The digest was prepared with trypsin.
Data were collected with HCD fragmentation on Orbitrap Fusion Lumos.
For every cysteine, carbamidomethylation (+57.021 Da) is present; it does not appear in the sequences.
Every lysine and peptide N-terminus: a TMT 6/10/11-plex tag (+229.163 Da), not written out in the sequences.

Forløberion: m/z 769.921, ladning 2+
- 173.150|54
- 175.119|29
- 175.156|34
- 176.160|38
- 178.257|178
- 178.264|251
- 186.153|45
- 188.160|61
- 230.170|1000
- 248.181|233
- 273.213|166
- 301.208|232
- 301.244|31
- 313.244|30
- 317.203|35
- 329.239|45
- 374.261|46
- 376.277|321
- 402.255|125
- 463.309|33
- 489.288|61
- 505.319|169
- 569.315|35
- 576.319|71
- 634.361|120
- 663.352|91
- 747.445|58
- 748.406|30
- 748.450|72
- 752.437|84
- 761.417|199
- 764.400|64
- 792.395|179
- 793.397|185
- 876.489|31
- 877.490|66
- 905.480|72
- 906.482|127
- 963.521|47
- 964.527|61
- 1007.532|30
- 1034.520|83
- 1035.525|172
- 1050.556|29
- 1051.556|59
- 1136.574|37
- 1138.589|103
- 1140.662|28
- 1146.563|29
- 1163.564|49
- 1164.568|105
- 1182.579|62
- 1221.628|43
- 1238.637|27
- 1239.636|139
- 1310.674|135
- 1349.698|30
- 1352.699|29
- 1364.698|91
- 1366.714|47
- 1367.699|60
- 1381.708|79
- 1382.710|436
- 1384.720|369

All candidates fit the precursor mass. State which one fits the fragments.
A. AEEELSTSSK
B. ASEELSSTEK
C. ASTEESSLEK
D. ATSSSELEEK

Which one? D, ATSSSELEEK. Count of matched b and y ions: 5 for A, 6 for B, 8 for C and 17 for D.

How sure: 99%
Assignments:
- tag ion, 230.170
- a1, 273.213
- b1, 301.208
- a2, 374.261
- y1, 376.277
- b2, 402.255
- b3, 489.288
- y2, 505.319
- b4, 576.319
- y3, 634.361
- b5, 663.352
- y4, 747.445
- a6, 764.400
- b6, 792.395
- b6 M+1, 793.397
- y5, 876.489
- a7, 877.490
- b7, 905.480
- y6, 963.521
- b8, 1034.520
- y7, 1050.556
- b9, 1163.564
- y9, 1238.637